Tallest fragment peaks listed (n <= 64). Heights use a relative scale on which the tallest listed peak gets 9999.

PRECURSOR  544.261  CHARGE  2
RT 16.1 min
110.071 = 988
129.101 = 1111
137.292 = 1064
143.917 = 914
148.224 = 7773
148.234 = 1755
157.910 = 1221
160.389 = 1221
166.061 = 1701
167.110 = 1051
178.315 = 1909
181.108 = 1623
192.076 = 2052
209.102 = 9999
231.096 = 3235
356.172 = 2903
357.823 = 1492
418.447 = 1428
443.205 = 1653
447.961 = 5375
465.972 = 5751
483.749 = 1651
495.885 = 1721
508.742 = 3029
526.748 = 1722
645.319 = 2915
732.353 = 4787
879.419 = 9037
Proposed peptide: AHFSPSDAQK [90%]
PTMs: none; Formula: C47H70N14O16; Bond coverage: 4 of 9; Measured neutral mass: 1086.507 Da
Assigned peaks: 209.102 -> b2 | 879.419 -> y8 | 732.353 -> y7 | 508.742 -> y9++ | 645.319 -> y6 | 356.172 -> b3 | 443.205 -> b4 | 181.108 -> a2 | 129.101 -> y1-H2O | 110.071 -> H immonium

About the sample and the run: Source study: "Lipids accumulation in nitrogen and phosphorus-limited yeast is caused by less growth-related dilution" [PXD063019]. Organisms in this study: Yarrowia lipolytica and Rhodotorula toruloides. Sample conditions: strain: IFO0880; material: cells; method: label-free data-dependent acquisition, Orbitrap Fusion Lumos. The sample was digested using trypsin. MS/MS fragmentation: HCD.